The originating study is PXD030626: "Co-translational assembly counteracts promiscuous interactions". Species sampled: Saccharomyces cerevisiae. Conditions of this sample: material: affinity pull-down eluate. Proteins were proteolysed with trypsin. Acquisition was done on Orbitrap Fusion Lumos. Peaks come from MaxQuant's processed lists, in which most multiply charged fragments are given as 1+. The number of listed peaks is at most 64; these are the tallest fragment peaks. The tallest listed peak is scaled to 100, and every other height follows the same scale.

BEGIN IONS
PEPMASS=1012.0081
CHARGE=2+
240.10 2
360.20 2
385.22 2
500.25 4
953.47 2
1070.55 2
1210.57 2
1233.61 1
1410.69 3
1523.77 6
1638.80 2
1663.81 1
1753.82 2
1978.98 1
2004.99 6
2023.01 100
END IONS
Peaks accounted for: y3 +ANR at 360.20 | y8 at 953.47 | y10 +QE at 1210.57 | y12 +SI at 1410.69 | y13 +I at 1523.77 | y14 +D at 1638.80 | y15 +D at 1753.82 | b3 +IRD at 385.22 | b4 +D at 500.25 | b9 at 1070.55 | b10 +Y at 1233.61 | b14 at 1663.81 | precursor at 2023.01
Suggested sequence: IRDDISIQEYLTSEANR
Confidence: 99%
Modified residues: none
Precursor error: -0.1 ppm
Cleavages seen: 8 of 16
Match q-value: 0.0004
Protein: Acetyl-CoA carboxylase (ACC1, Q00955)
Protein positions: 1347-1363
Organism: Saccharomyces cerevisiae